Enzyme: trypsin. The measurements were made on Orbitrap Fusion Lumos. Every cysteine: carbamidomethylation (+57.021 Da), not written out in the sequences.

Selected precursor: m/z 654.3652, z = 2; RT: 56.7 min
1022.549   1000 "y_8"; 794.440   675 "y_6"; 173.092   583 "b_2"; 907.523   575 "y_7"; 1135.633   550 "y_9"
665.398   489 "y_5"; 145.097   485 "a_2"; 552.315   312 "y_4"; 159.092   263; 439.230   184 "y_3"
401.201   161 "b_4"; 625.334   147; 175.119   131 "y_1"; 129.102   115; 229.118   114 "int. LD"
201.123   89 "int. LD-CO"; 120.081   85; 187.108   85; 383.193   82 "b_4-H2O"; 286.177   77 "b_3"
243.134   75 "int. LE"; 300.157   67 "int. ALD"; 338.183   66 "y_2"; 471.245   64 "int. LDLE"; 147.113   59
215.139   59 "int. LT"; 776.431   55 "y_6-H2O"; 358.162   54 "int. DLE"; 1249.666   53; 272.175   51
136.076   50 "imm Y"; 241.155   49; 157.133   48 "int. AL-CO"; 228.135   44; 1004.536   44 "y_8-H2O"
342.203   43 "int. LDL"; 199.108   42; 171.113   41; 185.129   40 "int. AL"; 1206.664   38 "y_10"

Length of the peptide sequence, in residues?
The peptide is 11 residues long.

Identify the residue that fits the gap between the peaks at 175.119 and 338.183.
Gap: 163.064 | Match: tyrosine (Y) | Residue mass: 163.063

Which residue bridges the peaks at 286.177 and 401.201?
Here the gap is 115.024, a match for aspartate (D) with its residue mass of 115.027.

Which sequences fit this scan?
TALDLEILTYR
Match probability: 0.99
Competing matches: none close

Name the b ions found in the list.
b2, b3 and b4.

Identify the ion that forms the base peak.
The ion y_8 gives the peak at m/z 1022.549; it corresponds to the last 8 residues (DLEILTYR), charge 1+.